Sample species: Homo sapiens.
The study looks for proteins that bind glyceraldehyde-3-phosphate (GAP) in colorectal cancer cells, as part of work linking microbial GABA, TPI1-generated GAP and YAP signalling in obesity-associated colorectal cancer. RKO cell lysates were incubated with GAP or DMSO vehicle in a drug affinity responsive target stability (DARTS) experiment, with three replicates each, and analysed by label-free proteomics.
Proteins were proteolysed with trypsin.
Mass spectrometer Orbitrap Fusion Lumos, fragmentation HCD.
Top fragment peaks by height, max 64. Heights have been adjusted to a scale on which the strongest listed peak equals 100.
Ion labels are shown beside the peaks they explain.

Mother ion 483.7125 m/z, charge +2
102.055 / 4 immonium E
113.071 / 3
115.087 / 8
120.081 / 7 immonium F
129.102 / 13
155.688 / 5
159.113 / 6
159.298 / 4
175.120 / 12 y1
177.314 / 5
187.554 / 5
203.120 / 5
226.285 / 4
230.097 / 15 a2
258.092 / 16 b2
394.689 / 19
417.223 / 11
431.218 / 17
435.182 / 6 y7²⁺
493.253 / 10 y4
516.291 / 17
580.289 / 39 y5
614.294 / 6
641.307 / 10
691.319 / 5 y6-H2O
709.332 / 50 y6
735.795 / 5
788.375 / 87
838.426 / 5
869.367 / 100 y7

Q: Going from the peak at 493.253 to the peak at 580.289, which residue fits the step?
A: Measured gap 87.036 versus residue mass 87.032: a match to serine (S).

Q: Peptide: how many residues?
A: 8 residues long.

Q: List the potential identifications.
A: {"PC[+57.0215]ESGNFR": 0.99}

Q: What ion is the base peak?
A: That's y7 at m/z 869.367, in other words the last 7 residues (CESGNFR), charge 1+.

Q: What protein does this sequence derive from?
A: Interleukin enhancer-binding factor 2 (ILF2, Q12905), residues 290 to 297.

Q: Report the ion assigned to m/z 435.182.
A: Identity of m/z 435.182: y7²⁺ - the last 7 residues (CESGNFR), charge 2+.

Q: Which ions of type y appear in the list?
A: y1, y4, y5, y6 and y7.